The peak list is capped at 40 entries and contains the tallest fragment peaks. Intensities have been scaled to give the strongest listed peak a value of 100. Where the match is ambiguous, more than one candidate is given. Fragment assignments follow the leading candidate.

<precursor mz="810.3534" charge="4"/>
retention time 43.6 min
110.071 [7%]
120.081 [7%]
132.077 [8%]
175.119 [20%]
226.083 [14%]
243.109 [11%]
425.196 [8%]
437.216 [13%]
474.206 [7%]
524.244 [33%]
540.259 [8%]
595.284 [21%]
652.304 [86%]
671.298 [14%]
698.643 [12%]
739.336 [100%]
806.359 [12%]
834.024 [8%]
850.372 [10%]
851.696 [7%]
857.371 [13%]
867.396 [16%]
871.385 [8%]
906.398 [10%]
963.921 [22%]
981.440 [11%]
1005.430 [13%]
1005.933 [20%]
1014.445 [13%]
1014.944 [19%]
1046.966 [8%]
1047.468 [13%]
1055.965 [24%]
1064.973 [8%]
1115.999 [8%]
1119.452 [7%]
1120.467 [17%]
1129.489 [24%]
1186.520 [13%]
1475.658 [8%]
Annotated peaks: y(1) (175.12) | y(3) (437.22) | y(4) (524.24) | y(5) (595.28) | y(6) (652.30) | y(7) (739.34) | y(8) (867.40) | y(9) (981.44) | b(5) (540.26) | b(6) (671.30) | b(7) (857.37) | b(13)++ (806.36) | b(15)++ (906.40) | b(16)++ (963.92) | b(17)++ (1014.45) | b(18)++ (1064.97) | b(19)++ (1129.49) | b(20)++ (1186.52) | b(21)+++ (834.02) | y(8)-NH3 (850.37) | y(8)-H2O++ (425.20) | b(17)-H2O++ (1005.43) | b(17)-NH3++ (1005.93) | b(18)-H2O++ (1055.97) | b(19)-H2O++ (1120.47) | int NQ (243.11) | imm. H (110.07) | imm. F (120.08) | b(17)++ M+1 (1014.94)
Hits:
  MTVAHMWFDNQIHEADTTENQSGASFDR - almost certain
PTMs: none
Calculated mass: 3237.3880 Da
Mass error: -1.1 ppm
Order not fixed by the main ion series: M1-H5, F8-H13, E14-A15, F26-D27

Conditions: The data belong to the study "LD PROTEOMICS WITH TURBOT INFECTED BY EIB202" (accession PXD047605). The analysed material came from Scophthalmus maximus. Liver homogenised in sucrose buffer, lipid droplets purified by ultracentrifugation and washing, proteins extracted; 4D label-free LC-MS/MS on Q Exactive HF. Sample details: material: liver lipid droplets; time: 48 hours post-injection; treatment: PBS injection (control). Protease for the digest: trypsin. Fragment spectra were generated by HCD and measured on Q Exactive HF.